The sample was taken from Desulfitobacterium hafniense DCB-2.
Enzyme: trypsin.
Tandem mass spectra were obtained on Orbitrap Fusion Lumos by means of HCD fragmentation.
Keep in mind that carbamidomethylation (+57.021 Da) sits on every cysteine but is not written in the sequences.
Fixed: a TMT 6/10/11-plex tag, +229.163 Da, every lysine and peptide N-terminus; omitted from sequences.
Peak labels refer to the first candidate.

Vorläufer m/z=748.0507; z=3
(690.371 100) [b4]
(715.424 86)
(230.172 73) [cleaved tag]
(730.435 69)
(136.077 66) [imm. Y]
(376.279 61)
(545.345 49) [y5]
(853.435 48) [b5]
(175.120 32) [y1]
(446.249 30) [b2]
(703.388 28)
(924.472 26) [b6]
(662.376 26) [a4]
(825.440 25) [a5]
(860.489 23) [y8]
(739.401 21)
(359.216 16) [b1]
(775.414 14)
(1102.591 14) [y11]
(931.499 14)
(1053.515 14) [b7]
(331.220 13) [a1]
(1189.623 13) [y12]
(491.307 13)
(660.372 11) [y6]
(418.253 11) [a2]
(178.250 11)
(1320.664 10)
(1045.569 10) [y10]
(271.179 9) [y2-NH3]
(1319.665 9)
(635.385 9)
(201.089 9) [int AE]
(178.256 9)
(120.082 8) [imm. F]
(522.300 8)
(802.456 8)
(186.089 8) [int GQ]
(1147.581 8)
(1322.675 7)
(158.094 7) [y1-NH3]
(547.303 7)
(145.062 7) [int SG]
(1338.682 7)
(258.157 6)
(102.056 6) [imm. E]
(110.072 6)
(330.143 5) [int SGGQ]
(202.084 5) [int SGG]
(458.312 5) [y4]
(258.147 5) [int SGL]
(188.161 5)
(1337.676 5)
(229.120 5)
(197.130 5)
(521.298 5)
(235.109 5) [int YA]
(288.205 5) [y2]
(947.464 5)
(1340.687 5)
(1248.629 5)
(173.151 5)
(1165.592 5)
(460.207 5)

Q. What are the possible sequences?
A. ESPFYAESGGQISDSGLIR
Chance of being right: 99%

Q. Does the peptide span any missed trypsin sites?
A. Missed sites: 0.

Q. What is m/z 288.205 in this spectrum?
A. For m/z 288.205, the assignment is y2: the last 2 residues (IR), charge 1+.

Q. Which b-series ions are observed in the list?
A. b1, b2, b4, b5, b6 and b7.